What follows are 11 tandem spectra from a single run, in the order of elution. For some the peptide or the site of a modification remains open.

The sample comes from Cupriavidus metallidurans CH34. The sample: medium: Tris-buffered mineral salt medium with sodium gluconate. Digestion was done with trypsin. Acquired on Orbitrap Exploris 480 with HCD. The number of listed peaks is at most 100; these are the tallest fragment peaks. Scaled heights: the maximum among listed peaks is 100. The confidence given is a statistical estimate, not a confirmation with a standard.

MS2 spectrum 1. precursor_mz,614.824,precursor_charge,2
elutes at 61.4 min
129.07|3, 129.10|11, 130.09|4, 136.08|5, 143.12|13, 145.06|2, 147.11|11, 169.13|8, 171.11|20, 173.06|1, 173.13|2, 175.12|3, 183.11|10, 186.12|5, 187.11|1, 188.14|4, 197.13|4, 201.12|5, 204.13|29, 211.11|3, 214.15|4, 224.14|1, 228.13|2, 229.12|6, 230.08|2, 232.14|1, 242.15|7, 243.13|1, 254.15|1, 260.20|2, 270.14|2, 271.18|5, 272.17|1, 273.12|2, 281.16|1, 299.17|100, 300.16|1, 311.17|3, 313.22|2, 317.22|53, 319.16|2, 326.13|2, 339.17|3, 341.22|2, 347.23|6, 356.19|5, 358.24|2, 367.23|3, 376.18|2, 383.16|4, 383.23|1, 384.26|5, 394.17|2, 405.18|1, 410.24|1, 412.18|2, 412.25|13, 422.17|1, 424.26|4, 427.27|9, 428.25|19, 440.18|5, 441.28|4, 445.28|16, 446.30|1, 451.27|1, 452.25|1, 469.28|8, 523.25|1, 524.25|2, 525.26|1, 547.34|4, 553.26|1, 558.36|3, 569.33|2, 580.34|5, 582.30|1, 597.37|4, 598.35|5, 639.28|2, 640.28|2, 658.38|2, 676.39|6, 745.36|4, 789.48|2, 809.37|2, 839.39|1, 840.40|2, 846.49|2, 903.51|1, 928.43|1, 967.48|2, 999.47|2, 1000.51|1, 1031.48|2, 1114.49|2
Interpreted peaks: nothing assigned
Possible peptides: no reliable match

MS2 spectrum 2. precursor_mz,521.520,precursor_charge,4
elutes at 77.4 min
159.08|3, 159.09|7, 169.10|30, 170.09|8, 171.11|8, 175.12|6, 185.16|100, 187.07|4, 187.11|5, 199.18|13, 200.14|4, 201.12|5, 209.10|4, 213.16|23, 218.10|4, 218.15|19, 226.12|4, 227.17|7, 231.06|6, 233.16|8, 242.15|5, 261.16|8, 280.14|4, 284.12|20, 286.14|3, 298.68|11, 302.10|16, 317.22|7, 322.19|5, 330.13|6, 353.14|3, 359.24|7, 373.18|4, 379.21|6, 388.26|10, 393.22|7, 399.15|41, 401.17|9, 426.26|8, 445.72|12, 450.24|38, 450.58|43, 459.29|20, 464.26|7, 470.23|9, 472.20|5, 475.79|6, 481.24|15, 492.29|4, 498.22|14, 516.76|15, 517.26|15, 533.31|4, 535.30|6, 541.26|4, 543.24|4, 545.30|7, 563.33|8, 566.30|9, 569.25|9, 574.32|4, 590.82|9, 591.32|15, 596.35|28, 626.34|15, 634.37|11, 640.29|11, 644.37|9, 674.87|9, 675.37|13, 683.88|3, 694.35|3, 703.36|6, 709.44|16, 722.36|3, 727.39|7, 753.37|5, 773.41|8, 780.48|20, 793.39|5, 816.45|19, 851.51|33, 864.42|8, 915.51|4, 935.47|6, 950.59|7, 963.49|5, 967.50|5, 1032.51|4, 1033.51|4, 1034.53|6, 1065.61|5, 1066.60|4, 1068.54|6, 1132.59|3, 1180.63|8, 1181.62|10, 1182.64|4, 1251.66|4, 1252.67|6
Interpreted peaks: 175.12 -> y1 +R; 359.24 -> y3 +LA; 545.30 -> y5 +AD; 644.37 -> y6 +V; 773.41 -> y7 +E; 967.50 -> y9 +GH; 1068.54 -> y10 +T; 1181.62 -> y11 +L; 591.32 -> y11(2+); 683.88 -> y12(2+) +K[Carbamidomethyl]; 727.39 -> y13(2+) +S; 566.30 -> y15(3+) +GW; 171.11 -> b2 +VA; 674.87 -> y12-H2O(2+); 675.37 -> y12-NH3(2+); 517.26 -> parent-NH3(4+); 159.09 -> W immonium
Possible peptides:
* VATDGWSK[Carbamidomethyl]LTGHEVADLAR [40%]

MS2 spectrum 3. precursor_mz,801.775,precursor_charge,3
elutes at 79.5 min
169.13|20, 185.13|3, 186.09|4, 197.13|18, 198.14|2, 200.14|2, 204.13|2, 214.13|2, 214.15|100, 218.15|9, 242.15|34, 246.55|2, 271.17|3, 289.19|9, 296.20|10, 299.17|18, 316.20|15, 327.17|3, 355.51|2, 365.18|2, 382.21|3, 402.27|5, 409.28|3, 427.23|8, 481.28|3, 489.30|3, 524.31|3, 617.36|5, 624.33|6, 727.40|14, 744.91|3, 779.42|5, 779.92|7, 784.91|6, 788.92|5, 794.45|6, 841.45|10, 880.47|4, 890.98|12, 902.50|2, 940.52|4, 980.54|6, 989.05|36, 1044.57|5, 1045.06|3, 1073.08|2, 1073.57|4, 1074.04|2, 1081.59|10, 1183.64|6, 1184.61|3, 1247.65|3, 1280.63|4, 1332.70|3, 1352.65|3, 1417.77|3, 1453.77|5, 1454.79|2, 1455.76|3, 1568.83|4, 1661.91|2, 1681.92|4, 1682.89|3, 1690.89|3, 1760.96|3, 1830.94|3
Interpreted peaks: 218.15 -> y2 +AK; 289.19 -> y3 +A; 402.27 -> y4 +L; 489.30 -> y5 +S; 617.36 -> y7 +GA; 1183.64 -> y14; 1453.77 -> y16 +NR; 727.40 -> y16(2+); 1568.83 -> y17 +D; 784.91 -> y17(2+); 1681.92 -> y18 +I; 841.45 -> y18(2+); 890.98 -> y19(2+) +V; 940.52 -> y20(2+) +V; 989.05 -> y21(2+) +P; 1081.59 -> y23(2+) +GQ; 242.15 -> b2 +[Carbamidomethyl]-AL; 299.17 -> b3 +G; 427.23 -> b4 +Q; 200.14 -> y2-H2O; 980.54 -> y21-NH3(2+); 1044.57 -> y22-NH3(2+); 1073.08 -> y23-NH3(2+); 214.15 -> a2; 271.17 -> a3; 169.13 -> PV-CO internal; 185.13 -> LA internal; 186.09 -> GQ internal; 197.13 -> PV internal; 296.20 -> PVV internal; 382.21 -> GQPV internal; 409.28 -> PVVI internal; 524.31 -> PVVID internal; 1073.57 -> y23-NH3(2+) 13C
Possible peptides:
* [Carbamidomethyl]-ALGQPVVIDNRPGAGGNIGASLAAK [60%]

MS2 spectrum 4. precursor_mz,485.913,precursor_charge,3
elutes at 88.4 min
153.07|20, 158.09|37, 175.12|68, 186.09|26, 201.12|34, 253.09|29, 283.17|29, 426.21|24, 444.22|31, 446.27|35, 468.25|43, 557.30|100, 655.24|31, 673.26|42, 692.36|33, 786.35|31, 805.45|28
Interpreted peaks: 175.12 -> y1 +R; 158.09 -> y3(2+) +T[Dehydrated]G; 444.22 -> y4 +E; 557.30 -> y5 +L; 253.09 -> b2 +DH; 673.26 -> b6; 786.35 -> b7 +L; 426.21 -> y4-H2O; 655.24 -> b6-H2O
Possible peptides:
* DHGESFLLLET[Dehydrated]GR [70%]
* DHGESFLLLE[Dehydrated]TGR [20%]
The peaks do not settle the modification site.
Protein: Glutamate/aspartate transport protein (ABC superfamily, peri_bind) high affinity periplasmic solute-binding protein (gltI, Q1LEI1)
Protein positions: 188-200
Species: Cupriavidus metallidurans

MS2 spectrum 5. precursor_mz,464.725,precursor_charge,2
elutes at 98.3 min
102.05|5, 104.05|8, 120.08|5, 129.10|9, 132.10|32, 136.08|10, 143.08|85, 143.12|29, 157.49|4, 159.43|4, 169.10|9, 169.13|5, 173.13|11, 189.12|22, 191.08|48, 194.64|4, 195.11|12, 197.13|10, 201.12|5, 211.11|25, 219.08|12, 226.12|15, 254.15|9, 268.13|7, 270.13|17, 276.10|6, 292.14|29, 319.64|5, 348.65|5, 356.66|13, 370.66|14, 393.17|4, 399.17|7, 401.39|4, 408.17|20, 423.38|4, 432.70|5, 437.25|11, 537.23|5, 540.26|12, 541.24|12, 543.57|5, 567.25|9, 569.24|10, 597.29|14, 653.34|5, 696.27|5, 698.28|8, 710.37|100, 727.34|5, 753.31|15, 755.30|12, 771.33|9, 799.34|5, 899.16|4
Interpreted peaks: 132.10 -> y1 +L; 189.12 -> y2 +G; 540.26 -> y5 +TVE[Cation:Na]; 653.34 -> y6 +I; 710.37 -> y7 +G; 219.08 -> b2 +SM; 276.10 -> b3 +G; 191.08 -> a2; 104.05 -> M immonium
Possible peptides:
* SMGITVEGL and a sodium ion in place of a proton (+21.982 Da), position not fixed by the fragments [90%]
Protein: Large ribosomal subunit protein uL11 (rplK, Q1LI16)
Protein positions: 135-143
Species: Cupriavidus metallidurans

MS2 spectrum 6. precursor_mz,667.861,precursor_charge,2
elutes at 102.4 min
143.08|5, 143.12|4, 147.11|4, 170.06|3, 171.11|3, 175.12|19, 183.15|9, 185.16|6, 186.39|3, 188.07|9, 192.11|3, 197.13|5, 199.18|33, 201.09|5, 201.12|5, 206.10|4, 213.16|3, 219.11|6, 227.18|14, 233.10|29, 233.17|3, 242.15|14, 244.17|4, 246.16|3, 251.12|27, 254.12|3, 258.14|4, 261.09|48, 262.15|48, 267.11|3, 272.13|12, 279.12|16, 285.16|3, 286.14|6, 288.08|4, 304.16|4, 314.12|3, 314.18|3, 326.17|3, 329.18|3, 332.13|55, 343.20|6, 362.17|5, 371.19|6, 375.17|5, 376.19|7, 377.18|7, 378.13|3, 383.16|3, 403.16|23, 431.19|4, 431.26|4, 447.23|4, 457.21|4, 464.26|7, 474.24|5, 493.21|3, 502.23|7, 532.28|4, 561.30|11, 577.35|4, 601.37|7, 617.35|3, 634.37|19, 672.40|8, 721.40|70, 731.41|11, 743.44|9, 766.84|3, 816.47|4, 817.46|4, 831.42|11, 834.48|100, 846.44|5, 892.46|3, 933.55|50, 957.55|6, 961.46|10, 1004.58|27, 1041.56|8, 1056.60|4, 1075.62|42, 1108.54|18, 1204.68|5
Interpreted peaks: 147.11 -> y1 +K; 431.26 -> y4 +ANV; 601.37 -> y6 +GI; 672.40 -> y7 +A; 743.44 -> y8 +A; 957.55 -> y10 +DV; 1056.60 -> y11 +V; 279.12 -> b2 +MF; 493.21 -> b4 +VD; 343.20 -> y3-NH3; 251.12 -> a2
Possible peptides:
* MFVDVAAGIANVK [80%]

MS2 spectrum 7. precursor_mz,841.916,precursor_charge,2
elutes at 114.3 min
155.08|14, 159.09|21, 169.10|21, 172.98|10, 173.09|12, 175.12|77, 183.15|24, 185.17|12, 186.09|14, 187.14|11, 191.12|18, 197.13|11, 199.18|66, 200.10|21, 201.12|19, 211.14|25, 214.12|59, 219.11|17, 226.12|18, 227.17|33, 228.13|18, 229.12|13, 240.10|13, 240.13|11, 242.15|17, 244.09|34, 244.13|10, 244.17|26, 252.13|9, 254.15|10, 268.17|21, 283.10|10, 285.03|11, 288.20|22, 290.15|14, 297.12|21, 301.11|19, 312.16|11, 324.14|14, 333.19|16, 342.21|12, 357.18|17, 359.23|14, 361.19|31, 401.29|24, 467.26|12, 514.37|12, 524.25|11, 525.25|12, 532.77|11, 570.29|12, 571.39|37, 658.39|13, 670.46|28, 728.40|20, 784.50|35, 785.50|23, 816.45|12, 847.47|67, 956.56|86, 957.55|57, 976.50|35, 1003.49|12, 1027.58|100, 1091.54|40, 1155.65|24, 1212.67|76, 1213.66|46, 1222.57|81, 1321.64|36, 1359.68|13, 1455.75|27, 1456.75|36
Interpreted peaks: 175.12 -> y1 +R; 524.25 -> y4 +YGE; 847.47 -> y7 +PLL; 976.50 -> y8 +E; 1091.54 -> y9 +D; 1222.57 -> y10 +M; 214.12 -> b3 +AAA; 361.19 -> b4 +F; 1321.64 -> b12; 333.19 -> a4; 290.15 -> AAF internal; 525.25 -> y4 13C
Possible peptides:
* AAAFVMDEPLLYGER picked at isotope +1 [99%]
Molecular formula: C76H116N18O23S
Share of listed intensity explained: 25%
Cleavages seen: 9 of 14
Protein: Glutamate and aspartate transporter subunit periplasmic-binding component of ABC superfamily (gltI, Q1LQI9)
Protein positions: 199-213
Species: Cupriavidus metallidurans

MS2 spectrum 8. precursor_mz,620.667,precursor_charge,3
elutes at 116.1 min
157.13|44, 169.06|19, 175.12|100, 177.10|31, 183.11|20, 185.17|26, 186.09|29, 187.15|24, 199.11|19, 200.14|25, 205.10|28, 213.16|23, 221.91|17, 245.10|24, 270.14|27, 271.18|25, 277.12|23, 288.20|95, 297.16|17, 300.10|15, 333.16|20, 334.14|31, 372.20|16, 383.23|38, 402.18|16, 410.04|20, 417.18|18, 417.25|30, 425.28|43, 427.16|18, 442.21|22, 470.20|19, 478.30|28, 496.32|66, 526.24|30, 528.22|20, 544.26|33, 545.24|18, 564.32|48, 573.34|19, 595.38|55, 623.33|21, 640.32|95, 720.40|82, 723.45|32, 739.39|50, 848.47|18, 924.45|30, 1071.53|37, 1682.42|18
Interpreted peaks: 175.12 -> y1 +R; 288.20 -> y2 +L; 417.25 -> y3 +E; 564.32 -> y4 +F; 720.40 -> y6 +VG; 848.47 -> y7 +Q; 739.39 -> y14(2+); 270.14 -> b3 +APT; 383.23 -> b4 +L; 496.32 -> b5 +L; 595.38 -> b6 +V; 271.18 -> y2-NH3; 478.30 -> b5-H2O; 177.10 -> GF-CO internal; 185.17 -> LV-CO internal; 186.09 -> GQ internal; 205.10 -> GF internal; 213.16 -> LV internal; 277.12 -> FE internal; 425.28 -> PTLL internal
Possible peptides:
* APTLLVTGSN[Deamidated]GQVGFELR [90%]
Molecular formula: C82H134N22O27
Share of listed intensity explained: 53%
Cleavages seen: 10 of 17
Protein: dTDP-4-dehydrorhamnose reductase (rfbD, Q1LJR9)
Protein positions: 8-25
Species: Cupriavidus metallidurans

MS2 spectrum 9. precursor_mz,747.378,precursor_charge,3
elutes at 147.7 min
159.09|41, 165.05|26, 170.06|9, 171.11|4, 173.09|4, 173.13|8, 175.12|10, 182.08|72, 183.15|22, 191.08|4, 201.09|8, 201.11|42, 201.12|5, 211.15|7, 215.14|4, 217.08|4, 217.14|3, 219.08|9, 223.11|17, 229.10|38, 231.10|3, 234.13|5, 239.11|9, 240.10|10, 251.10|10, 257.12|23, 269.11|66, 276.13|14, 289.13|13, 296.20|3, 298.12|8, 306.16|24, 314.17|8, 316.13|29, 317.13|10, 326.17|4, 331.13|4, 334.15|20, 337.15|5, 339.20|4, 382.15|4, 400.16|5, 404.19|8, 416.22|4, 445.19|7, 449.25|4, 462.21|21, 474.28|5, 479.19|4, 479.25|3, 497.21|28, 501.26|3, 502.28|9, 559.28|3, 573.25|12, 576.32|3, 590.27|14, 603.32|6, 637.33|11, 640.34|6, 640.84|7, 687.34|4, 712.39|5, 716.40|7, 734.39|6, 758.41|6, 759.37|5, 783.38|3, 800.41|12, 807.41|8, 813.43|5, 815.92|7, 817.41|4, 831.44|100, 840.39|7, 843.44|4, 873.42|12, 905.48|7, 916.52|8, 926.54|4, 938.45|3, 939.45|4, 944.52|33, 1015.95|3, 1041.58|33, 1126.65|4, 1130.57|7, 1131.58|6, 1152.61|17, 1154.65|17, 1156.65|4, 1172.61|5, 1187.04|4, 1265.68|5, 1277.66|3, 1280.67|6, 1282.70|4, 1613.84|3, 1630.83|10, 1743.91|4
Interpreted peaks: 182.08 -> y1 +Y; 269.11 -> y2 +S; 400.16 -> y3 +M; 497.21 -> y4 +P; 939.45 -> y8; 334.15 -> b2 +WF; 462.21 -> b3 +Q; 590.27 -> b4 +Q; 800.41 -> b6 +PI; 1131.58 -> b9 +PPH; 758.41 -> b13(2+); 1630.83 -> b14 +D; 815.92 -> b14(2+); 1743.91 -> b15 +I; 251.10 -> y2-H2O; 382.15 -> y3-H2O; 479.19 -> y4-H2O; 445.19 -> b3-NH3; 573.25 -> b4-NH3; 783.38 -> b6-NH3; 807.41 -> b14-NH3(2+); 306.16 -> a2; 298.12 -> PMS-H2O internal; 316.13 -> PMS internal; 326.17 -> DIP internal; 339.20 -> QPI internal; 404.19 -> FQQ internal; 502.28 -> PPHGI internal; 159.09 -> W immonium
Possible peptides:
* WFQQPIPPHGITLDIPMSY [99%]
Molecular formula: C107H154N24O27S
Share of listed intensity explained: 38%
Cleavages seen: 12 of 18
Protein: ABC-type transporter, periplasmic component, probable glutamate and aspartate transporter (Rmet_2540, Q1LKA9)
Protein positions: 277-295
Species: Cupriavidus metallidurans

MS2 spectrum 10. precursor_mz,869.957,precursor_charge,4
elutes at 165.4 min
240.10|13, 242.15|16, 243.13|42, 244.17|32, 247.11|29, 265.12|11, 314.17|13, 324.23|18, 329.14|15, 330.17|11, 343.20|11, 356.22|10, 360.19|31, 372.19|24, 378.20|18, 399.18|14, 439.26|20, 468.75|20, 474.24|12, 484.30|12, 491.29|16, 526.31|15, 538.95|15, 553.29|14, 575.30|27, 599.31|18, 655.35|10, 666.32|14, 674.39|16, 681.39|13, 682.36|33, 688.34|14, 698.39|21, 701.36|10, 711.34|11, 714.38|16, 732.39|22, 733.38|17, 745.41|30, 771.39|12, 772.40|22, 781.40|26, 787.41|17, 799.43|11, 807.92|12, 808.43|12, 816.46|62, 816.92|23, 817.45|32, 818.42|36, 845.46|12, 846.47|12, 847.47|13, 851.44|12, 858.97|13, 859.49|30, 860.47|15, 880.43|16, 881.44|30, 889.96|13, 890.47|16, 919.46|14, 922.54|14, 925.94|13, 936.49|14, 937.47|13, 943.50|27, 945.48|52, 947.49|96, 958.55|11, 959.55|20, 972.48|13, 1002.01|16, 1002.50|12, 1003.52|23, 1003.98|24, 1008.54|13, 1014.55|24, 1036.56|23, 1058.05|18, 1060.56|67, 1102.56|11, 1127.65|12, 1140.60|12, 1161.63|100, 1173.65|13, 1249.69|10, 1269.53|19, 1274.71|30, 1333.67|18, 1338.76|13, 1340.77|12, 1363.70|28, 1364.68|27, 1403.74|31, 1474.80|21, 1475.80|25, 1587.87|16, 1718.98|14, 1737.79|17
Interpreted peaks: nothing assigned
Possible peptides: not identified

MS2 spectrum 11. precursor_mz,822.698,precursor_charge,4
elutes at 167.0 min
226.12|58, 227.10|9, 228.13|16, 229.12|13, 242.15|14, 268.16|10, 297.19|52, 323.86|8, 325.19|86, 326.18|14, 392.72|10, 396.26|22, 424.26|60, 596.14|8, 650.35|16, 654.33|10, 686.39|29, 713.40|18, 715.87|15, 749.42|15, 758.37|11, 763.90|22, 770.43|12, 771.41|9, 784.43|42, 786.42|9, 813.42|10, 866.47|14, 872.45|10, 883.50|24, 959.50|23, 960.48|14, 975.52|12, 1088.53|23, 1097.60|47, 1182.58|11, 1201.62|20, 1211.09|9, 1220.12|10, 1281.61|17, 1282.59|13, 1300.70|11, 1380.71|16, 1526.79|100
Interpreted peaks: 686.39 -> y6; 872.45 -> y8 +AN[Deamidated]; 959.50 -> y9 +S; 1088.53 -> y10 +E; 1201.62 -> y11 +L; 1300.70 -> y12 +V; 1526.79 -> y14 +PE; 763.90 -> y14(2+); 813.42 -> y15(2+) +V; 975.52 -> y19(2+); 1380.71 -> y27(2+); 713.40 -> b7; 784.43 -> b8 +A; 883.50 -> b9 +V; 1097.60 -> b11 +VD; 866.47 -> b9-NH3; 226.12 -> QP internal; 227.10 -> PE internal; 228.13 -> GAV internal; 229.12 -> DL internal; 242.15 -> LQ internal; 268.16 -> PAV internal; 325.19 -> PGAV internal; 424.26 -> PGAVV internal
Possible peptides:
* LPAVFANAVVDLQPGAVVPEVLESAN[Deamidated]GFHVVK [85%]
Molecular formula: C152H239N37O44
Share of listed intensity explained: 71%
Cleavages seen: 14 of 31
Protein: Chaperone SurA (surA, Q1LRA3)
Protein positions: 298-329
Species: Cupriavidus metallidurans